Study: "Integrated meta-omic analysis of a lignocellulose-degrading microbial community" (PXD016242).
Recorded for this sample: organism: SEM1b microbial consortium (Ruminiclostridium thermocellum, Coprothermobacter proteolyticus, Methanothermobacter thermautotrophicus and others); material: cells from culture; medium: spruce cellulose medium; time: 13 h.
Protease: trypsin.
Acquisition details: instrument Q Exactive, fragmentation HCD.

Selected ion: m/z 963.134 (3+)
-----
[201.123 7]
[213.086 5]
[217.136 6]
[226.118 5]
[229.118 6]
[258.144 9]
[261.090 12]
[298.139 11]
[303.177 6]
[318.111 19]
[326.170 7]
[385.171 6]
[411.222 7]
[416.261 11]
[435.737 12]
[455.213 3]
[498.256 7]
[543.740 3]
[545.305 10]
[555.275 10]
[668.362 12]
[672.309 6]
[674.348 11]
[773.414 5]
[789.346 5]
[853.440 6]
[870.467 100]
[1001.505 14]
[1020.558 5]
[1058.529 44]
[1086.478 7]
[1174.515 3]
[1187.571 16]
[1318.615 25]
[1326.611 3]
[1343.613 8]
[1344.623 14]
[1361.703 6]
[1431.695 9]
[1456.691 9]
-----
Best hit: GISPAEISEMEQALIMEGMPVEEIQR
Confidence: secure, 99%
Mods: none
Explained intensity: 85%
Bond coverage: 15 of 25
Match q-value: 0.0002
Observed mass: 2886.380 Da
Order taken from the database: G1-S3, P4-E6, S8-A13, Q25-R26
Fragment annotation:
201.12  int(IS)
229.12  int(VE)
258.14  b(3)
261.09  int(EM)
298.14  int(PAE)
303.18  y(2)
318.11  int(MEG)
326.17  int(PVE)
385.17  int(SPAE)
411.22  int(PAEI)
416.26  y(3)
435.74  y(7)^2
455.21  int(PVEE)
498.26  int(PAEIS)
545.31  y(4)
555.28  b(6)
668.36  b(7)
674.35  y(5)
773.41  y(6)
853.44  y(7)-NH3
870.47  y(7)
1001.51  y(8)
1058.53  y(9)
1187.57  y(10)
1318.62  y(11)
1343.61  b(13)
1431.70  y(12)
1456.69  b(14)